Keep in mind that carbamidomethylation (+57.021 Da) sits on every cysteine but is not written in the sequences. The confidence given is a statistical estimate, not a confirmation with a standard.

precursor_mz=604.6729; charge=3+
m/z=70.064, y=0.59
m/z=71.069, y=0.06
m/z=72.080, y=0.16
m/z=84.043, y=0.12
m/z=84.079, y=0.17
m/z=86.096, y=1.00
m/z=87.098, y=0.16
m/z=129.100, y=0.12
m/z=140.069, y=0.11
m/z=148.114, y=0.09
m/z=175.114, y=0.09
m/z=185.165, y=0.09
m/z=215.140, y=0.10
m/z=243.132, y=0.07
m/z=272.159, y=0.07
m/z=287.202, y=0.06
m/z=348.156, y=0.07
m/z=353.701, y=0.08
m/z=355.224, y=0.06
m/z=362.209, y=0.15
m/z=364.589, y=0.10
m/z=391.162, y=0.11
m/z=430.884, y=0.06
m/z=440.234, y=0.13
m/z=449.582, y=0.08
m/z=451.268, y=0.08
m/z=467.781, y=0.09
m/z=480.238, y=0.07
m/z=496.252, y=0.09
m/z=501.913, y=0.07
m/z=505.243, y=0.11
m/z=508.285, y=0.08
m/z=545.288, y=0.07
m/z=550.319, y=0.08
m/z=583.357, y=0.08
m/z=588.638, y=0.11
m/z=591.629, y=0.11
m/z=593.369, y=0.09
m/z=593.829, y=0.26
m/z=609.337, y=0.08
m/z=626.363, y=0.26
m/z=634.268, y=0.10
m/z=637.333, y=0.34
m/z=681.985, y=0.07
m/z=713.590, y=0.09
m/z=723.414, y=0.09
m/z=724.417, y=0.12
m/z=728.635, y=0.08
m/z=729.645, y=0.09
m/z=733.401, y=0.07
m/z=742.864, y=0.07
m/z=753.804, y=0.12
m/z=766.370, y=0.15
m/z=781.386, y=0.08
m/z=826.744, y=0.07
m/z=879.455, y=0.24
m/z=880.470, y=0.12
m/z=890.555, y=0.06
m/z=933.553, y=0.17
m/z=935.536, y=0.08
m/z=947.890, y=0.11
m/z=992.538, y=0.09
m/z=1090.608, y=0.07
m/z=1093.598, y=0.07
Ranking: {"[+43.0058]-VGLKGQPPIIEGELYR": "25%", "VGLK[+43.0058]GQPPIIEGELYR": "10%"}
Matched peaks (top candidate): 70.064 = imm. P; 72.080 = imm. V; 86.096 = imm. L/I; 87.098 = imm. L/I 13C; 215.140 = internal-IE-28; 243.132 = internal-IE; 353.701 = b7-17^2; 362.209 = b7^2; 440.234 = y7^2; 451.268 = y3; 593.829 = y10^2; 609.337 = b6-17; 626.363 = b6; 637.333 = y5; 723.414 = b7; 766.370 = y6; 879.455 = y7; 933.553 = b9; 992.538 = y8

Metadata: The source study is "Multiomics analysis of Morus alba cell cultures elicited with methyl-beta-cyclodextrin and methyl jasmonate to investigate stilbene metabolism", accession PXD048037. The sample material stems from Morus alba. The proteins were cleaved with trypsin. MS/MS on 6550 iFunnel Q-TOF LC/MS, fragmentation by CID.